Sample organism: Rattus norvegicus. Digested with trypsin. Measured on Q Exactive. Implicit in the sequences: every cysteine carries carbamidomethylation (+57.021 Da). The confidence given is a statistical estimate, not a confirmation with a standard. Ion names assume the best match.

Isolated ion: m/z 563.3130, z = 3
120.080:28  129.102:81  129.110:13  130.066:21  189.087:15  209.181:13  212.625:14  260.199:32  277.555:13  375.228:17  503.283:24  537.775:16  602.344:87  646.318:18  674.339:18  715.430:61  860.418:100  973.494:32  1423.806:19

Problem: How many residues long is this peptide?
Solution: 15 residues in total.

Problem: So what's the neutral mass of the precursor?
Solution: 1686.917 Da, where the mass equals 3 times (m/z − 1.00728).

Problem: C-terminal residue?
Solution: Lysine, K.

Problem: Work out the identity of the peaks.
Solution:
  260.199 y2 +LK
  375.228 y3 +D
  503.283 y4 +Q
  602.344 y5 +V
  715.430 y6 +I
  189.087 b2 +ST
  646.318 b6
  860.418 b8 +VD
  973.494 b9 +L
  129.102 y1-H2O

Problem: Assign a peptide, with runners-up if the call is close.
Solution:
1. STTRAEVDLIVQDLK (99%)

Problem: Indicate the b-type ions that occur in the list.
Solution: b2, b6, b8 and b9.

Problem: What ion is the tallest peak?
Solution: The ion b8 gives the peak at m/z 860.418; it corresponds to the first 8 residues (STTRAEVD), charge 1+.